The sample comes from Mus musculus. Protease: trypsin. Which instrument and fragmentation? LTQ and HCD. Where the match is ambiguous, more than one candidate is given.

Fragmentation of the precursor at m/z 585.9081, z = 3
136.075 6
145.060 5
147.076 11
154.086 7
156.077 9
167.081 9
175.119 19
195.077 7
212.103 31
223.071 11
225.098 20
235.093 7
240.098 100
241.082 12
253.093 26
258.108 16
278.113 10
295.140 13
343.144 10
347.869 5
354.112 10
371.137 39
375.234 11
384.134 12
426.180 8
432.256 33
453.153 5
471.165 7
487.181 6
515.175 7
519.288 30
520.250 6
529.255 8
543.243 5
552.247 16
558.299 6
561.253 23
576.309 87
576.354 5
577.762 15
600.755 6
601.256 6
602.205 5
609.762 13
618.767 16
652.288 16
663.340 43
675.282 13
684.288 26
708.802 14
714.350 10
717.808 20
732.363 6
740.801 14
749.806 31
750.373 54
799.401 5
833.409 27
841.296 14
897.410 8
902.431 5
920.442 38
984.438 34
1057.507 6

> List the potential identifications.
EQMMN[Deamidated]HSM[Oxidation]SSGSGSLR (near certain)

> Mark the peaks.
b2-H2O+ = 240.10, y6+ = 576.31, y8+ = 750.37, y7+ = 663.34, b3-H2O+ = 371.14, y10-CH4SO+ = 920.44, y10+ = 984.44, y4+ = 432.26, y14++ = 749.81, y5+ = 519.29, y9-CH4SO+ = 833.41, y13++ = 684.29, int. N[Deamidated]H = 253.09, y11++ = 561.25, int. HS = 225.10, y14-CH4SO++ = 717.81, y1+ = 175.12, y12++ = 618.77, b2+ = 258.11, y11-H2O++ = 552.25, y13-CH4SO++ = 652.29, y14-H2O++ = 740.80, b7-H2O+ = 841.30, y13-H2O++ = 675.28, y12-H2O++ = 609.76, int. MN[Deamidated]H = 384.13, b2-NH3+ = 241.08, y3+ = 375.23, y9+ = 897.41, y11-CH4SO++ = 529.26, int. MN[Deamidated]HS = 471.17, int. MMN[Deamidated]H = 515.18, y8-H2O+ = 732.36, y6-H2O+ = 558.30, y11-CH4SO+ = 1057.51, int. SG = 145.06

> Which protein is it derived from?
Disks large homolog 2 (Dlg2, Q91XM9), residues 517 to 532.

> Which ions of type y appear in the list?
y1, y3, y4, y5, y6, y7, y8, y9, y10, y11, y12, y13 and y14.

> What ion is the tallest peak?
m/z: 240.098 | Ion: b2-H2O+ | Description: the first 2 residues (EQ), charge 1+ after loss of water